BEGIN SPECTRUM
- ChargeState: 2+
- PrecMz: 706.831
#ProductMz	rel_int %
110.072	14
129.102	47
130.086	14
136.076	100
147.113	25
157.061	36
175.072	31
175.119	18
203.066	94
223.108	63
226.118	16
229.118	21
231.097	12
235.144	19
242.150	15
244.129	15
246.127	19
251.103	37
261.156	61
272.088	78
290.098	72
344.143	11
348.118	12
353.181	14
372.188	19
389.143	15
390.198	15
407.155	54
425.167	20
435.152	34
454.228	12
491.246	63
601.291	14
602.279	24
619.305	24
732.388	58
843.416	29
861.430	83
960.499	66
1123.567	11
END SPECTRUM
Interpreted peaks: 147.113 is y1 +K; 261.156 is y2 +N; 390.198 is y3 +E; 491.246 is y4 +T; 619.305 is y5 +Q; 732.388 is y6 +L; 861.430 is y7 +E; 960.499 is y8 +V; 1123.567 is y9 +Y; 203.066 is b2 +SD; 290.098 is b3 +S; 129.102 is y1-H2O; 130.086 is y1-NH3; 244.129 is y2-NH3; 372.188 is y3-H2O; 601.291 is y5-H2O; 602.279 is y5-NH3; 843.416 is y7-H2O; 272.088 is b3-H2O; 435.152 is b4-H2O; 175.072 is a2; 223.108 is int(SY-CO); 229.118 is int(VE); 231.097 is int(TE); 242.150 is int(LQ); 251.103 is int(SY); 136.076 is Imm-Y
Best match: SDSYVELQTENK (0.99)
Mods: none
Matched intensity: 81%
Bond coverage: 10 of 11
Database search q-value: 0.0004
Observed mass: 1411.647 Da
Stretches of unproven order: S1-D2

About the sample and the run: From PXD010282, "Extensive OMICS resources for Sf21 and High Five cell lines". Species listed for the study: Spodoptera frugiperda and Trichoplusia ni. Conditions of this sample: strain: Sf21; material: cells; extract: tryptic peptides, high pH reversed-phase prefractionated; method: MaxQuant Andromeda peak list, HCD FTMS. The proteins were cleaved with trypsin. Multiply charged fragments may be listed at their singly charged m/z, since the data were charge-deconvoluted.